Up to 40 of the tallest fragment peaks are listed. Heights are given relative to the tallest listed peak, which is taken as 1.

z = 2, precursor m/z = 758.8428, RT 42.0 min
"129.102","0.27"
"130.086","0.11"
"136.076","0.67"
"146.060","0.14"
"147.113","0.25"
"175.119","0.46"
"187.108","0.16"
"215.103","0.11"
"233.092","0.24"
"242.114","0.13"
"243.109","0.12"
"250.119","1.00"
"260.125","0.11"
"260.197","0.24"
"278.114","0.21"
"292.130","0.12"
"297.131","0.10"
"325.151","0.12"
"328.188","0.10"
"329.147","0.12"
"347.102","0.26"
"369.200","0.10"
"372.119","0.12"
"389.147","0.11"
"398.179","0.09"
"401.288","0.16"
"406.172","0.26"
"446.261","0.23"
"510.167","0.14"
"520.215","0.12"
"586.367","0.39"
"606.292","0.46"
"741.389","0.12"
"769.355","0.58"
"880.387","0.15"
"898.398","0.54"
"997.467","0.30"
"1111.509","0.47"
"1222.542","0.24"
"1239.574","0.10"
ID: NYQNVEYC(+57.02)GELK
Confidence: 99%
PTMs: carbamidomethylation on C8
Share of listed intensity explained: 72%
Bond coverage: 9 of 11
Protein: Macrophage mannose receptor 1 (MRC1, P22897)
Neutral mass: 1515.671 Da
Residues whose order the peaks leave open: N1-Y2, G9-E10
Matched peaks:
"129.102","0.27" <y1-18>
"130.086","0.11" <y1-17>
"136.076","0.67" <Imm-Y>
"146.060","0.14" <n/a>
"147.113","0.25" <y1>
"175.119","0.46" <n/a>
"187.108","0.16" <n/a>
"215.103","0.11" <n/a>
"233.092","0.24" <n/a>
"242.114","0.13" <n/a>
"243.109","0.12" <internal QN>
"250.119","1.00" <a2>
"260.125","0.11" <n/a>
"260.197","0.24" <y2>
"278.114","0.21" <b2>
"292.130","0.12" <internal YQ>
"297.131","0.10" <n/a>
"325.151","0.12" <n/a>
"328.188","0.10" <n/a>
"329.147","0.12" <n/a>
"347.102","0.26" <internal C(+57.02)GE>
"369.200","0.10" <n/a>
"372.119","0.12" <n/a>
"389.147","0.11" <b3-17>
"398.179","0.09" <n/a>
"401.288","0.16" <n/a>
"406.172","0.26" <b3>
"446.261","0.23" <y4>
"510.167","0.14" <internal EYC(+57.02)G>
"520.215","0.12" <b4>
"586.367","0.39" <n/a>
"606.292","0.46" <y5>
"741.389","0.12" <n/a>
"769.355","0.58" <y6>
"880.387","0.15" <y7-18>
"898.398","0.54" <y7>
"997.467","0.30" <y8>
"1111.509","0.47" <y9>
"1222.542","0.24" <y10-17>
"1239.574","0.10" <y10>

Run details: Species of origin: Homo sapiens. Conditions of this sample: clinical group: histologically normal; time: adult; material: colon; extract: basic reversed-phase peptide fractionation; method: basic reversed-phase fractionation, LTQ Orbitrap Elite; fraction: 20. Frag. method: HCD.